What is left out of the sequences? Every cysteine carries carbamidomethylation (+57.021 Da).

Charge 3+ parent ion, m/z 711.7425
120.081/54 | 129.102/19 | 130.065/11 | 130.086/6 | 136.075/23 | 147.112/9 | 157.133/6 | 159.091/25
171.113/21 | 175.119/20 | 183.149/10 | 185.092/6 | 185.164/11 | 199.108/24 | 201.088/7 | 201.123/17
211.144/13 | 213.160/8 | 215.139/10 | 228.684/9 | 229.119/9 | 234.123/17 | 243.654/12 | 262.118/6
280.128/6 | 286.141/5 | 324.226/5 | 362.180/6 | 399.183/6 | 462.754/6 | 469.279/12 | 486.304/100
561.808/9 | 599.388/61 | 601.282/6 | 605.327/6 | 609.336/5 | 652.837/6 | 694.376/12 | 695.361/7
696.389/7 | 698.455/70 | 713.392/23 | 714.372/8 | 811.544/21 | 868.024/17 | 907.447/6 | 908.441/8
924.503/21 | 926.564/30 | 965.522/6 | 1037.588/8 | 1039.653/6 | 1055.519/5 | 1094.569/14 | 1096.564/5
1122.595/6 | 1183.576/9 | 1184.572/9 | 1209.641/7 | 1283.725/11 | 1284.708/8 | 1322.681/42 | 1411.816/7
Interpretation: [Acetyl]-ASPTPLLKDELDIVIPTIR
Est. probability: 99%
Modified residues: acetylation on the N-terminus | Calculated mass: 2132.2093 Da | Error: -1.7 ppm | Cleavages seen: 13 of 18 | Precursor neutral mass: 2132.206 Da | Residues the ladder does not order: A1-S2, P3-T4, P5-L6, P16-I18
Fragment matches: y(4) (486.304); y(6) (698.455); y(5) (599.388); b(12) (1322.681); y(8) (926.564); int. PT (199.108); int. PT-CO (171.113); y(7) (811.544); y(1) (175.119); int. LD-CO (201.123); y(15)++ (868.024); b(10) (1094.569); int. PL (211.144); y(4)-NH3 (469.279); y(4)++ (243.654); y(11) (1283.725); int. IV-CO (185.164); int. PL-CO (183.149); int. TI (215.139); int. LD (229.119); int. IV (213.160); b(2) (201.088); int. PLLKDE (696.389); y(12) (1411.816); y(9) (1039.653); b(9) (965.522); b(4) (399.183); int. SP (185.092); b(12)-H2O++ (652.837); b(3)-H2O (280.128); b(6) (609.336); int. PLL (324.226); int. SPT (286.141)

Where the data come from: The protease here was trypsin. Fragment spectra were generated by HCD and measured on Q Exactive HF.